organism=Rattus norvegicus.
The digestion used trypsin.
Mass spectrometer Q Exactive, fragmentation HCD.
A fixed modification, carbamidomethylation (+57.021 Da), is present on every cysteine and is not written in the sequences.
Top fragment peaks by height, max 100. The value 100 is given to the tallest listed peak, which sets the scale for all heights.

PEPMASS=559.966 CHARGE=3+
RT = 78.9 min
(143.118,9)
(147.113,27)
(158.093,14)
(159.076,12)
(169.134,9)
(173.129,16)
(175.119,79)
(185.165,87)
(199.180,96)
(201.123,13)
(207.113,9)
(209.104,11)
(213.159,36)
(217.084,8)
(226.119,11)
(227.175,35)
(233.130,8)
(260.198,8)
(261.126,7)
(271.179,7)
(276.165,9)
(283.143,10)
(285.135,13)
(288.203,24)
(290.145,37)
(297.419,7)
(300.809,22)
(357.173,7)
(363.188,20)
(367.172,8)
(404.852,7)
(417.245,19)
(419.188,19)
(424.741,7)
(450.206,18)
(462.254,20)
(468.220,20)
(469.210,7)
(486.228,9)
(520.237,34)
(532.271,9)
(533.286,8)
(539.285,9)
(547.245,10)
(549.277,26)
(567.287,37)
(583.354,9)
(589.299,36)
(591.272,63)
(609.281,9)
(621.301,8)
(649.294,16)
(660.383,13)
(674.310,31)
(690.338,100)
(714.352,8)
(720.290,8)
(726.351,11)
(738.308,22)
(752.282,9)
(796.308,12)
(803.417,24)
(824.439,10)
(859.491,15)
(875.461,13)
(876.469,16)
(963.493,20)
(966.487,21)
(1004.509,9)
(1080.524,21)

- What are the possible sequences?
  ILAGDKNYITGDELR
Confidence in the match: firm

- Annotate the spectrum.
  158.093 [y1-NH3], 175.119 [y1], 199.180 [a2], 227.175 [b2], 271.179 [y2-NH3], 288.203 [y2], 417.245 [y3], 532.271 [y4], 589.299 [y5], 690.338 [y6], 726.351 [y13²⁺], 803.417 [y7], 875.461 [b8], 966.487 [y8], 1080.524 [y9]

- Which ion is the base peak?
  m/z 690.338: y6, the last 6 residues (TGDELR), charge 1+.